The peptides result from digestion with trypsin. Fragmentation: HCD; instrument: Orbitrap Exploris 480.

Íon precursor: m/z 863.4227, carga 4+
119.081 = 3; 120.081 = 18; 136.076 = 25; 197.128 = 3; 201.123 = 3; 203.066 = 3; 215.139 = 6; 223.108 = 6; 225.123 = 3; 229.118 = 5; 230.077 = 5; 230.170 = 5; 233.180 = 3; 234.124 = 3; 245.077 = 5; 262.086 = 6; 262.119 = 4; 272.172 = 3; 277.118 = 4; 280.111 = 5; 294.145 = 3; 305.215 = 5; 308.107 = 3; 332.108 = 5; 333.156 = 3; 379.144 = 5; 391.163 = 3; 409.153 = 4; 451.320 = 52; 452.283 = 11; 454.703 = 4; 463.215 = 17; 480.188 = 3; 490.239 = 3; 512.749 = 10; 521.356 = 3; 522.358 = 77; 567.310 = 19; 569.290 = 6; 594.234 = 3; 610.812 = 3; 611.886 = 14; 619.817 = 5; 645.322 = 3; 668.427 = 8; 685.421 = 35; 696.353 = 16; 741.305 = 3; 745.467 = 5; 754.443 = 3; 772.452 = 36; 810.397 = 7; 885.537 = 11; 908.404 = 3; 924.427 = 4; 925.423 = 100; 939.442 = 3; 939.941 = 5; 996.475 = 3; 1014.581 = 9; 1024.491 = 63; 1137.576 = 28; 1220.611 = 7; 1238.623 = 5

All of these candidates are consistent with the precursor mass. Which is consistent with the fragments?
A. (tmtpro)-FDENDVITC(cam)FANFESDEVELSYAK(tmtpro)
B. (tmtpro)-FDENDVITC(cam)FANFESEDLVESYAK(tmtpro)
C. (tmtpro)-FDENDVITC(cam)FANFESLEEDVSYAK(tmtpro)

A, which is (tmtpro)-FDENDVITC(cam)FANFESDEVELSYAK(tmtpro). Per candidate, the matched b and y ions number 14 for A, 12 for B and 12 for C.

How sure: 0.99
Assignments:
ion	m/z
y1 +K(tmtpro)	451.320
y2 +A	522.358
y3 +Y	685.421
y4 +S	772.452
y5 +L	885.537
y6 +E	1014.581
b1 +(tmtpro)-F	452.283
b2 +D	567.310
b3 +E	696.353
b4 +N	810.397
b5 +D	925.423
b6 +V	1024.491
b7 +I	1137.576
b8 +T	1238.623
y4-H2O	754.443
b5-NH3	908.404
b8-H2O	1220.611
internal IT-H2O	197.128
internal LS	201.123
internal SD	203.066
internal IT	215.139
internal EV	229.118
internal ND	230.077
internal NF-CO	234.124
internal DE	245.077
internal TC(cam)	262.086
internal NF	262.119
internal FE	277.118
internal C(cam)F-CO	280.111
internal C(cam)F	308.107
internal ESD	332.108
internal FAN	333.156
internal C(cam)FA	379.144
internal NFE	391.163
internal TC(cam)F	409.153
internal TC(cam)FA	480.188
imm F	120.081
imm Y	136.076
tag ion	305.215